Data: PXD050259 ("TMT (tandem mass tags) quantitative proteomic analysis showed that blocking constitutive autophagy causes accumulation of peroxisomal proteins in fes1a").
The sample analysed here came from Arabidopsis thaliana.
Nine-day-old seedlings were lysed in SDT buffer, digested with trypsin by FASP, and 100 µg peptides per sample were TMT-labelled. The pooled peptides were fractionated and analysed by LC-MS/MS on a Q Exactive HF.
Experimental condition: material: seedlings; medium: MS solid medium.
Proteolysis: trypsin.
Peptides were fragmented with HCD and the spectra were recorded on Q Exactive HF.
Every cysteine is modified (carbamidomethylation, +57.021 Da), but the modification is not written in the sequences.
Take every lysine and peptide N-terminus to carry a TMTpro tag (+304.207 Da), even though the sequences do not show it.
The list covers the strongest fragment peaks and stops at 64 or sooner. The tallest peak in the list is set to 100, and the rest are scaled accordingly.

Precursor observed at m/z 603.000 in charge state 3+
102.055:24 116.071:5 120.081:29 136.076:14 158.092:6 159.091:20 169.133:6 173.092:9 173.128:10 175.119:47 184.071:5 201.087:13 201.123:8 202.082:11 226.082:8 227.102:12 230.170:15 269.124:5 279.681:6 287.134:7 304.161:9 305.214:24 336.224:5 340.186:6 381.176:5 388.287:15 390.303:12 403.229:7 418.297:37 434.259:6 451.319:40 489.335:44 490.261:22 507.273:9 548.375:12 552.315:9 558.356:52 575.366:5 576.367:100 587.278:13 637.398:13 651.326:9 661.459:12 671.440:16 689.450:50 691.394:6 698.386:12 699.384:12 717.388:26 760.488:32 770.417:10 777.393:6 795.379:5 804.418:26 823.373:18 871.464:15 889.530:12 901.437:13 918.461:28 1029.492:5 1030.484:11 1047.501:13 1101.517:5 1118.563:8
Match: LASLAENSLNSVER
Match confidence: 0.99
Modified residues: only the fixed ones; Monoisotopic mass: 1805.9808 Da; Share of listed intensity explained: 69%; Backbone bonds with an ion: 12 of 13; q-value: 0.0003; Measured neutral mass: 1805.978 Da
Peaks accounted for:
175.119 y1
304.161 y2
403.229 y3
490.261 y4
717.388 y6
804.418 y7
918.461 y8
1047.501 y9
418.297 b1
489.335 b2
576.367 b3
689.450 b4
760.488 b5
889.530 b6
158.092 y1-17
287.134 y2-17
587.278 y5-17
901.437 y8-17
1029.492 y9-18
1030.484 y9-17
1101.517 y10-17
558.356 b3-18
671.440 b4-18
390.303 a1
548.375 a3
661.459 a4
173.092 int AE-28
173.128 int SL-28
184.071 int NS-18
201.087 int AE
201.123 int SL
202.082 int NS
102.055 imm. E
305.214 tag ion